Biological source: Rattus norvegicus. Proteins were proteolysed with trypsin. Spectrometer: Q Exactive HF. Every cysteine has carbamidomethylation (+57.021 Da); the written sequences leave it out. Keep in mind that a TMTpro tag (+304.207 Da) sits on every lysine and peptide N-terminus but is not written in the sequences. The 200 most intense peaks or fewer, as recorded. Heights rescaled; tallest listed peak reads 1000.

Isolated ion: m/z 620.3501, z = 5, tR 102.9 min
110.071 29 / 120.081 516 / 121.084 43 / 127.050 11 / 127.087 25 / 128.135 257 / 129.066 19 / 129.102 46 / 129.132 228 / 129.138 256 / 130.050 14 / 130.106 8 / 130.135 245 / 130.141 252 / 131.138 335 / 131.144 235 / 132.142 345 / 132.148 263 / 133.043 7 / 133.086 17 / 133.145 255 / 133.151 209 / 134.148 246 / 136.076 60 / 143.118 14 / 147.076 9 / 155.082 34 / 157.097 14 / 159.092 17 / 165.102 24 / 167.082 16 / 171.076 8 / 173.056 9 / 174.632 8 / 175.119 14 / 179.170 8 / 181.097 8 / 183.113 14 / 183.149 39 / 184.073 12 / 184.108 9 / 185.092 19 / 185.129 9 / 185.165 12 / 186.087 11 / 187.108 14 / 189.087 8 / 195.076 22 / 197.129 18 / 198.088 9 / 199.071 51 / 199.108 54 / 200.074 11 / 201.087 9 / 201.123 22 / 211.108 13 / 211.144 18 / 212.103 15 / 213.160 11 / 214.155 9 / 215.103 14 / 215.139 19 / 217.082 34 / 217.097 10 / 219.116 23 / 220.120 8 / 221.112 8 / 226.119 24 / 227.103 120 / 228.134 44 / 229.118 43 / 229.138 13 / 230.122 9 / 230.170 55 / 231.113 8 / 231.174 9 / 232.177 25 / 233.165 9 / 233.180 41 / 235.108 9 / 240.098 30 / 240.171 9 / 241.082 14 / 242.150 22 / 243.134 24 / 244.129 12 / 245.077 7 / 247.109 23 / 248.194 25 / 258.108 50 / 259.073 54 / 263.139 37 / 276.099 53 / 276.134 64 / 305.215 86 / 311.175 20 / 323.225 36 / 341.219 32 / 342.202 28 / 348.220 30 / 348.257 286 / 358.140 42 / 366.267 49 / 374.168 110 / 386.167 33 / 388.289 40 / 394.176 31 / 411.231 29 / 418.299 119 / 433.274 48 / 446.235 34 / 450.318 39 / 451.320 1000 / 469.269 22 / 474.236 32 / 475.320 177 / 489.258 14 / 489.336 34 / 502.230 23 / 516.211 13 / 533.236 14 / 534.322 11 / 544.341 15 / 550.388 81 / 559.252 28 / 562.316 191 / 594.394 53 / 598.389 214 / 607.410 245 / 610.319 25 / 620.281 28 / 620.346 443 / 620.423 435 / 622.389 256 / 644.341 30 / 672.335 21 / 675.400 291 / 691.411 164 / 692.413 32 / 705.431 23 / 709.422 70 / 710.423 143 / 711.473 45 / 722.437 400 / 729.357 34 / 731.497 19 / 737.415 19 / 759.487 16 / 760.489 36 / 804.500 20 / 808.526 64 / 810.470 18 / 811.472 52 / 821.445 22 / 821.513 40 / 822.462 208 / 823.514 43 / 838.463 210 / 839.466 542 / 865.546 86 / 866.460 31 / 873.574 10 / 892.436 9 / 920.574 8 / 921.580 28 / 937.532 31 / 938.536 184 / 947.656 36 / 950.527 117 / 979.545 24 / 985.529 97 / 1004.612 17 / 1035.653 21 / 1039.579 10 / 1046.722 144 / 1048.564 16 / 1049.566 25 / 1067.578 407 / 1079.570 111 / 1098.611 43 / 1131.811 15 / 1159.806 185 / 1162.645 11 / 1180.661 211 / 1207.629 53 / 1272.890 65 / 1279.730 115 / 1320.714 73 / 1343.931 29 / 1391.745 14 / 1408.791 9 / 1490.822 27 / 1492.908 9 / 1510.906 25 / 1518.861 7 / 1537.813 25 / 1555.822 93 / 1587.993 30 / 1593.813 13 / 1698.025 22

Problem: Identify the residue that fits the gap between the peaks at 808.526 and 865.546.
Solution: The spacing of 57.020 matches glycine (G), whose residue mass is 57.021.

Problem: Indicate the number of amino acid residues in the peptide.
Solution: Residues: 22.

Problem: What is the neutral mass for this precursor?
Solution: Subtract 1.00728 from the m/z and multiply the result by 5: 3096.714 Da.

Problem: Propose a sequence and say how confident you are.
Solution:
1) QEIFQEQLAAVPEFQGLGPLFK	99%

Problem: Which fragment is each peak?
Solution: 120.081 = imm(F) | 121.084 = imm(F) 13C | 128.135 = tag reporter | 129.132 = tag reporter | 129.138 = tag reporter | 130.135 = tag reporter | 130.141 = tag reporter | 131.138 = tag reporter | 131.144 = tag reporter | 132.142 = tag reporter | 132.148 = tag reporter | 133.145 = tag reporter | 133.151 = tag reporter | 134.148 = tag reporter | 228.134 = int(GLG) | 229.138 = int(GLG) 13C | 242.150 = int(AAV) | 305.215 = cleaved tag | 386.167 = int(QEQ) | 433.274 = b1+ | 451.320 = y1+ | 502.230 = int(PEFQ) | 533.236 = int(FQEQ) | 534.322 = a2+ | 559.252 = int(PEFQG) | 562.316 = b2+ | 598.389 = y2+ | 620.346 = precursor^5 | 672.335 = int(PEFQGL) | 675.400 = b3+ | 711.473 = y3+ | 808.526 = y4+ | 822.462 = b4+ | 865.546 = y5+ | 950.527 = b5+ | 1035.653 = y7+ | 1079.570 = b6+ | 1207.629 = b7+ | 1320.714 = b8+ | 1391.745 = b9+ | 1518.861 = y11-H2O+
Probably mixed in: LGFSEVELVQM[Oxidation]VVDGVK [z=4] - 475.320 = b2+ | 550.388 = y2+ | 607.410 = y3+ | 622.389 = b3+ | 709.422 = b4+ | 722.437 = y4+ | 838.463 = b5+ | 920.574 = y6+ | 937.532 = b6+